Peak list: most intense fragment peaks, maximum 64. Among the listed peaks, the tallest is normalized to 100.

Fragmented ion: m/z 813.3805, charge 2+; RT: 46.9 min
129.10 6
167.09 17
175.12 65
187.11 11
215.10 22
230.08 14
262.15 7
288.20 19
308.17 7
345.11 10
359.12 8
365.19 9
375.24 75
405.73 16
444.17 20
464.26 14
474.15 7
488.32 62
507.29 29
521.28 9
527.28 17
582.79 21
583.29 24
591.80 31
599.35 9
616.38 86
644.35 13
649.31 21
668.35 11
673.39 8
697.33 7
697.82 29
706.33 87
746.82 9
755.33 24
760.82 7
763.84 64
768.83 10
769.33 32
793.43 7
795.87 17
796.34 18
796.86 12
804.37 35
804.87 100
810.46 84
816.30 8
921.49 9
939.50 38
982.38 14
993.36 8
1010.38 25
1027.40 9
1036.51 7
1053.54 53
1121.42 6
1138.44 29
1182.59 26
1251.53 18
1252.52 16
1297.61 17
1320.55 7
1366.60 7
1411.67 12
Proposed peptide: VDNDENEH[+57.0215]QLSLR, probability 0.90
Molecular formula: C65H104N22O27
Calculated mass: 1624.7441 Da
Precursor error: +1.4 ppm
Explained intensity: 81%
Cleavages seen: 12 of 12
Taxon: Homo sapiens
Measured neutral mass: 1624.746 Da
Residues the ladder does not order: none
Peak annotations: y1 at 175.12, a2 at 187.11, b2 at 215.10, int(DN) at 230.08, y2 at 288.20, int(DND) at 345.11, int(NDE) at 359.12, y3 at 375.24, y6^2 at 405.73, b4 at 444.17, int(DNDE) at 474.15, y4 at 488.32, y8^2 at 527.28, y9-H2O^2 at 582.79, y9-NH3^2 at 583.29, y9^2 at 591.80, y5-NH3 at 599.35, y5 at 616.38, y10^2 at 649.31, y11-H2O^2 at 697.33, y11-NH3^2 at 697.82, y11^2 at 706.33, y12-NH3^2 at 755.33, y12^2 at 763.84, y6-NH3 at 793.43, parent-H2O^2 at 804.37, parent-NH3^2 at 804.87, y6 at 810.46, b7 at 816.30, y7-H2O at 921.49, y7 at 939.50, b8-NH3 at 993.36, b8 at 1010.38, y8-NH3 at 1036.51, y8 at 1053.54, b9-NH3 at 1121.42, b9 at 1138.44, y9 at 1182.59, b10 at 1251.53, y10 at 1297.61, b11-H2O at 1320.55

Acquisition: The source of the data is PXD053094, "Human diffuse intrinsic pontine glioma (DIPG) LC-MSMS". Sample from Homo sapiens. Whole-cell lysates of DIPG cells immunoprecipitated with anti-Flag affinity gel, eluates run on SDS-PAGE, Coomassie-stained bands excised, in-gel digested and analysed by LC-MS/MS on a Q Exactive HF; database search against human UniProt at 1% FDR. Recorded for this sample: material: anti-Flag immunoprecipitate from whole-cell lysate; extract: Flag affinity pull-down, SDS-PAGE gel bands. Digest: trypsin. MS instrument: Q Exactive HF | fragmentation: HCD.